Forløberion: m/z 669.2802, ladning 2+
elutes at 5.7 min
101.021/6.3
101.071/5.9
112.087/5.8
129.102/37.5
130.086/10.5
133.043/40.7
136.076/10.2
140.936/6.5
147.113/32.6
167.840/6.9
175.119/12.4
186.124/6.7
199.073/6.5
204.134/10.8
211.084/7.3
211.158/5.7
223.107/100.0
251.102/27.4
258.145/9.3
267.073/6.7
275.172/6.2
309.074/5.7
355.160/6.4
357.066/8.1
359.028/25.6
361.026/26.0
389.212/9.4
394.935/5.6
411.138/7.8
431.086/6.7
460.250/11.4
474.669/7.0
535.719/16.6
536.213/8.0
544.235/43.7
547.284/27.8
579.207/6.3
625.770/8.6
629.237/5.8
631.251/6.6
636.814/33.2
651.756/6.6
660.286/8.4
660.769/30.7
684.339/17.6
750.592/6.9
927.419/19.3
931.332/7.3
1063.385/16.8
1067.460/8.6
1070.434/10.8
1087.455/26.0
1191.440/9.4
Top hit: SYC(cam)NEHSANQK
Confidence in the match: 99%
Calculated monoisotopic mass: 1336.5466 Da
Bond coverage: 9 of 10
Species: Marchantia polymorpha
Measured neutral mass: 1336.546 Da
Residues the ladder does not order: N4-E5
Labelled peaks: immonium Q at 101.071; y1-H2O at 129.102; y1-NH3 at 130.086; immonium C(cam) at 133.043; immonium Y at 136.076; y1 at 147.113; a2 at 223.107; b2 at 251.102; y2-NH3 at 258.145; y2 at 275.172; y3 at 389.212; b3 at 411.138; y4 at 460.250; y9-NH3^2 at 535.719; y9^2 at 544.235; y5 at 547.284; y10^2 at 625.770; precursor-H2O^2 at 660.286; precursor-NH3^2 at 660.769; y6 at 684.339; y8 at 927.419; b8-H2O at 931.332; b9 at 1063.385; y9-NH3 at 1070.434; y9 at 1087.455; b10 at 1191.440

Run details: Sample: Marchantia polymorpha. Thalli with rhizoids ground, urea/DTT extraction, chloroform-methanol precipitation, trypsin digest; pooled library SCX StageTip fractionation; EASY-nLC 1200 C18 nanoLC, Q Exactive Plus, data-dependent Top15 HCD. Sample conditions: run type: fraction series; material: thallus with rhizoids; pooled conditions: Tak-1, Tak-2, Mpfer-1, Mpmri-1; extract: strong cation exchange fractionation; fraction: SCX fraction 7. Digestion of the proteins employed trypsin. MS2 spectra: HCD, acquired on Q Exactive Plus.